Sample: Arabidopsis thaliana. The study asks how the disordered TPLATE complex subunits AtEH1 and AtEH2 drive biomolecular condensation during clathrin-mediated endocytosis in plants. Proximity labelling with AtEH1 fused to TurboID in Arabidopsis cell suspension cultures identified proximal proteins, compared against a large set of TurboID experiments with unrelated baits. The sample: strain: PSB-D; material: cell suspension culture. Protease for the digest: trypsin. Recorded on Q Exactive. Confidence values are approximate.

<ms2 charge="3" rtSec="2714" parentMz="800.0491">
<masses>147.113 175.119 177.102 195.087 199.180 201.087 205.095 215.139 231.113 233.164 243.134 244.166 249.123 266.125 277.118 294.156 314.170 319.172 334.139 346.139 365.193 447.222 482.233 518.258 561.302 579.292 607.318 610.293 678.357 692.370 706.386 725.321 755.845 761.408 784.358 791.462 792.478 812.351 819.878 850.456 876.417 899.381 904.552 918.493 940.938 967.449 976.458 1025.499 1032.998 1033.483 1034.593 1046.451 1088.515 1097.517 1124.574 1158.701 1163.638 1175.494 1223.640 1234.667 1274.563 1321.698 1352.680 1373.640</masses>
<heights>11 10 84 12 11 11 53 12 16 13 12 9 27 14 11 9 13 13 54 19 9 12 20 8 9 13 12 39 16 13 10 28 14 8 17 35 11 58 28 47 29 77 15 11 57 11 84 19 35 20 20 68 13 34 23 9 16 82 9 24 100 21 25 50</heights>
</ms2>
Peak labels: 175.12 -> y1; 319.17 -> y3; 482.23 -> y4; 610.29 -> y5; 725.32 -> y6; 812.35 -> y7; 899.38 -> y8; 1046.45 -> y9; 1175.49 -> y10; 1274.56 -> y11; 1373.64 -> y12; 755.85 -> y13^2+; 784.36 -> y14^2+; 819.88 -> y15^2+; 876.42 -> y16^2+; 940.94 -> y17^2+; 976.46 -> y18^2+; 1033.00 -> y19^2+; 1097.52 -> y20^2+; 205.10 -> b2; 334.14 -> b3; 447.22 -> b4; 518.26 -> b5; 1025.50 -> b10; 1124.57 -> b11; 1223.64 -> b12; 1352.68 -> b13; 967.45 -> y18-H2O^2+; 1088.52 -> y20-H2O^2+; 177.10 -> a2; 195.09 -> GH internal; 201.09 -> AE internal; 215.14 -> EL-CO internal; 243.13 -> EL internal; 249.12 -> FE-CO internal; 266.13 -> AGH internal; 277.12 -> FE internal; 294.16 -> GHV internal; 314.17 -> ELA internal; 365.19 -> AGHV internal
Ranking:
  GFELAEIAGHVVEFSSDQYGSR	99%
Formula: C106H156N28O36
Share of listed intensity explained: 77%
Observed mass: 2397.125 Da
Residues the ladder does not order: G1-F2, G20-S21